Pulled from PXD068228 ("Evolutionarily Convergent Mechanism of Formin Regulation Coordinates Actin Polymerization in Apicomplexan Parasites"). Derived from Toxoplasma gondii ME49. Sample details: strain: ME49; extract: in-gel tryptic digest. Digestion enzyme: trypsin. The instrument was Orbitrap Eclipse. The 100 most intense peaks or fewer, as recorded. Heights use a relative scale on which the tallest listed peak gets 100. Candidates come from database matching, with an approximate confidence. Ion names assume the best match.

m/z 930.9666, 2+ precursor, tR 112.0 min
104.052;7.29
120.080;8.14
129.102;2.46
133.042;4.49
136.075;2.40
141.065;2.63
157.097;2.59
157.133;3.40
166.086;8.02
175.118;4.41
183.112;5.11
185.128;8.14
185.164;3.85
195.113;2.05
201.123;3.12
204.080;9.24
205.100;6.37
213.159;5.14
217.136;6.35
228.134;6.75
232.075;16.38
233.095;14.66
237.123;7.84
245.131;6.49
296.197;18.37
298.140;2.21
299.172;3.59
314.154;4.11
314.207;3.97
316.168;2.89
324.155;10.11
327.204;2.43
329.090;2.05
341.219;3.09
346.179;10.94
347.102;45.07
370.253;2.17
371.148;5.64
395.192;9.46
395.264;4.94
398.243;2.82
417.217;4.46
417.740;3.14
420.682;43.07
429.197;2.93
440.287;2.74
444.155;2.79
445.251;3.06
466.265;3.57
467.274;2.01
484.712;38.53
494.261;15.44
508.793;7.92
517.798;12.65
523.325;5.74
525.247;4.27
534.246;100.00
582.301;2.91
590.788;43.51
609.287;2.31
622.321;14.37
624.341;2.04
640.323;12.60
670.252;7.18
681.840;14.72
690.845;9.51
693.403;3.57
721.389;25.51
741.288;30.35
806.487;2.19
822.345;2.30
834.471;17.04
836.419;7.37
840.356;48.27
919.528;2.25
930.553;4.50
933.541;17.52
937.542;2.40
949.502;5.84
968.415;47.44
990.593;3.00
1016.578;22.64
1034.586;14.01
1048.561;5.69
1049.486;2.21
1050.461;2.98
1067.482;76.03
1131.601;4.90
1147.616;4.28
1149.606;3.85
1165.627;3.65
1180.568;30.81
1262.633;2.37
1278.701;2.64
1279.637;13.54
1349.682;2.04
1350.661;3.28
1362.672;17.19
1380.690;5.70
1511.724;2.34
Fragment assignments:
y1: 166.086
y2: 237.123
y5: 582.301
b2: 232.075
b3: 347.102
b4: 444.155
b6: 670.252
b7: 741.288
b8: 840.356
b9: 968.415
b10: 1067.482
b11: 1180.568
b12: 1279.637
b13: 1380.690
b14: 1511.724
b3-H2O: 329.090
b8-H2O: 822.345
b10-NH3: 1050.461
b13-H2O: 1362.672
a1: 133.042
a2: 204.080
int(LVT-H2O): 296.197
int(PEA): 298.140
int(AVQ): 299.172
int(LVT): 314.207
int(MLA): 316.168
int(PPE): 324.155
int(VQV): 327.204
int(QVL): 341.219
int(TML): 346.179
int(PPEA): 395.192
int(AVQV): 398.243
int(TMLA): 417.217
int(VQVL): 440.287
int(LVTM): 445.251
int(PPEAV): 494.261
int(PPEAVQ): 622.321
immonium M: 104.052
immonium F: 120.080
Proposed peptide: C[Carbamidomethyl]ADPPEAVQVLVTMLAF
Assignment confidence: very high, 99%
Competing matches: none found
Precursor mass error: +1.3 ppm
Backbone bonds with an ion: 14 of 16
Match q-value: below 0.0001
Precursor neutral mass: 1859.919 Da